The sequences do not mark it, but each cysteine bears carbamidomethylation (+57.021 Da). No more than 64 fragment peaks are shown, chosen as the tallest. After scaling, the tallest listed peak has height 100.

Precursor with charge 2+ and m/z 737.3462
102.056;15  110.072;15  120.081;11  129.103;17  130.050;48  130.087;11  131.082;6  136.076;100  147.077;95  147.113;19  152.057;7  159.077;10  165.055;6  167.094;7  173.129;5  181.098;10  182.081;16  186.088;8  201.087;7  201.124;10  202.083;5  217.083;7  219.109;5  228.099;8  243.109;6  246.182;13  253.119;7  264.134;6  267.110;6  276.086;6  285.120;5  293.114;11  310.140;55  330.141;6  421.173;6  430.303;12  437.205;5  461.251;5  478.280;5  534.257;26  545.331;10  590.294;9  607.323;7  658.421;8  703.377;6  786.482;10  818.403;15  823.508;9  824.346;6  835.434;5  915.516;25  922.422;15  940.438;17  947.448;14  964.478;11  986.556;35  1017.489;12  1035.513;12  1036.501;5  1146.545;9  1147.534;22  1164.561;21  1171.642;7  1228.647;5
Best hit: QLVHELDEAEYQ
Match probability: 99%
PTMs: none
Mass error: -0.3 ppm
Share of listed intensity explained: 54%
Cleavages seen: 7 of 11
Source protein: Proteasome activator complex subunit 1 (Psme1, P97371)
Specificity: one end was not made by the enzyme
Peak annotations: y1 = 147.077, y2 = 310.140, b4 = 478.280, b5 = 607.323, b7 = 835.434, b8 = 964.478, b9 = 1035.513, b10 = 1164.561, y1-NH3 = 130.050, y2-NH3 = 293.114, y3-H2O = 421.173, b4-NH3 = 461.251, b5-NH3 = 590.294, b6-NH3 = 703.377, b7-NH3 = 818.403, b8-NH3 = 947.448, b10-H2O = 1146.545, b10-NH3 = 1147.534, internal EA = 201.087, internal HE = 267.110, immonium E = 102.056, immonium H = 110.072, immonium Y = 136.076

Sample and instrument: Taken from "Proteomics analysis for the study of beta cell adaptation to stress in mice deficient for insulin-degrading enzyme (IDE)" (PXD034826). The biological material was derived from Mus musculus. Sample details: strain: NOD; material: pancreatic islets. The proteins were cleaved with trypsin. Data acquired on timsTOF. Peaks come from MaxQuant's processed lists, in which most multiply charged fragments are given as 1+.